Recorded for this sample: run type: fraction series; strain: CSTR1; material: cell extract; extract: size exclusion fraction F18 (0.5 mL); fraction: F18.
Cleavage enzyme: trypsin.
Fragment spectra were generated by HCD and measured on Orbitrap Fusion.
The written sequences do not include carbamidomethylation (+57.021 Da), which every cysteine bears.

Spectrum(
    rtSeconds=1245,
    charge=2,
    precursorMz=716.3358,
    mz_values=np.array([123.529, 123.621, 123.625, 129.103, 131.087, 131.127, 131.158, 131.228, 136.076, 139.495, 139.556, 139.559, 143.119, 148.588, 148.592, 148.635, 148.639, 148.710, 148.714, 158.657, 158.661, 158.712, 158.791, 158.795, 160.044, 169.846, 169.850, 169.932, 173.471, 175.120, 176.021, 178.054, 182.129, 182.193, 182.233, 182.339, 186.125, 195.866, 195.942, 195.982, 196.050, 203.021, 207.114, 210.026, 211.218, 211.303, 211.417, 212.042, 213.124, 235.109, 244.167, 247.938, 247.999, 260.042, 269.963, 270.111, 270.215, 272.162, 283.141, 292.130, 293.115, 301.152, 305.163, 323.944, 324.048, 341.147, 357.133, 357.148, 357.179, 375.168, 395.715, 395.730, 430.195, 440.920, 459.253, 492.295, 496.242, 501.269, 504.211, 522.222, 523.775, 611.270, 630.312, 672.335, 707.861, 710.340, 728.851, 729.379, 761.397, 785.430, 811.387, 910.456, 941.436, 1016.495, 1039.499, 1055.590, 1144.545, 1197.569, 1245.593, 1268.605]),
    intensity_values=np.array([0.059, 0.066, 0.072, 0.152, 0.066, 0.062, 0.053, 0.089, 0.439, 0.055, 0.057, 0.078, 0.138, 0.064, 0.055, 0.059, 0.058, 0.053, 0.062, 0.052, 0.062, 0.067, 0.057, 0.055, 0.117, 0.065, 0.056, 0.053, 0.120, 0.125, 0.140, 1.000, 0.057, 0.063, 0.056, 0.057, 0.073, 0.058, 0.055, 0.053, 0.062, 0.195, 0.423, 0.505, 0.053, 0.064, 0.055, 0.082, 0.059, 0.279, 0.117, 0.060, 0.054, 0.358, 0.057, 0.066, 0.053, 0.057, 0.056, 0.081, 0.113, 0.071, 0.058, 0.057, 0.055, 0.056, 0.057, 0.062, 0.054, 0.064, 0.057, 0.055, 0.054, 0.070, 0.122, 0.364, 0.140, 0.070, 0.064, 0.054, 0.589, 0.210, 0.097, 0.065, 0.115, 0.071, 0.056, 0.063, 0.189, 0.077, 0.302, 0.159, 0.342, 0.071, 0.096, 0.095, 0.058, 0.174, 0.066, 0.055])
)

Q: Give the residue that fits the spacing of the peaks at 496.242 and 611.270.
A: The match is aspartate (D): gap 115.028, residue mass 115.027.

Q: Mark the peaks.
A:
ion	m/z
y4+	496.242
y5+	611.270
y6+	710.340
y7+	811.387
y8+	910.456
y9+	1039.499
y11+	1197.569
y12+	1268.605
b2+	235.109
b3+	292.130
b5+	522.222
y2-H2O+	293.115
b4-H2O+	375.168
b5-H2O+	504.211
a2+	207.114
int. DGK	301.152
int. DGKE	430.195
imm(Y)	136.076

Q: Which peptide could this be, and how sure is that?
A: YAGTEVTVDGKEY
Confidence: confident

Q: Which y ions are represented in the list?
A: y4, y5, y6, y7, y8, y9, y11 and y12.

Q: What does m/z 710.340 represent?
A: The peak at m/z 710.340 belongs to y6+, i.e. the last 6 residues (VDGKEY), charge 1+.